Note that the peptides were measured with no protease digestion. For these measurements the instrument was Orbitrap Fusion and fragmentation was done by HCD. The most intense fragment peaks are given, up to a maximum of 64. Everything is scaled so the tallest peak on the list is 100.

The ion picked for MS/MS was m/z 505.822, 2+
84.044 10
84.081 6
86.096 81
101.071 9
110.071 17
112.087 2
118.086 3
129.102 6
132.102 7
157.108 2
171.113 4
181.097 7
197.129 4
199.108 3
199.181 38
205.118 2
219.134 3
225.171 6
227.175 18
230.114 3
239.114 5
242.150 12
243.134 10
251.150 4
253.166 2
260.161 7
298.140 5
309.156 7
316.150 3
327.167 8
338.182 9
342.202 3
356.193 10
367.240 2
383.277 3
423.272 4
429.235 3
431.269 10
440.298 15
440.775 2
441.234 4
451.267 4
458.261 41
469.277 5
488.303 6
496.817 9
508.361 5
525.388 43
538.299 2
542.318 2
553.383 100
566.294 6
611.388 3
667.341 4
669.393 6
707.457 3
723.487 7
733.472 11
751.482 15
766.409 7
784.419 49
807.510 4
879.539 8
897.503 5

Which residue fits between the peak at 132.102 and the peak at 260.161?
Observed difference: 128.059. Matching residue: glutamine (Q). Residue mass: 128.059.

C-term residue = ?
Leucine or isoleucine, symbol L/I.

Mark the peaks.
132.102: y1 +L, 260.161: y2 +Q, 458.261: y4 +PT, 383.277: b3 +RIL, 440.298: b4 +G, 553.383: b5 +I, 751.482: b7 +PT, 879.539: b8 +Q, 242.150: y2-H2O, 243.134: y2-NH3, 441.234: y4-NH3, 253.166: b2-NH3, 423.272: b4-NH3, 733.472: b7-H2O, 367.240: b7-H2O²⁺, 431.269: b8-H2O²⁺, 525.388: a5, 723.487: a7, 496.817: parent-H2O²⁺, 171.113: internal-LG, 181.097: internal-PT-H2O, 199.108: internal-PT, 230.114: internal-TQ, 309.156: internal-PTQ-H2O, 327.167: internal-PTQ, 84.044: immonium Q-NH3, 86.096: immonium L/I, 101.071: immonium Q, 112.087: immonium R-NH3

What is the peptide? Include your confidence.
RILGIPTQL - 0.99
Probable second peptide in the scan: LIDSLLHTV [z=2] - 118.086: y1, 219.134: y2, 227.175: b2, 342.202: b3, 356.193: y3, 429.235: b4, 469.277: y4, 542.318: b5, 669.393: y6, 784.419: y7, 897.503: y8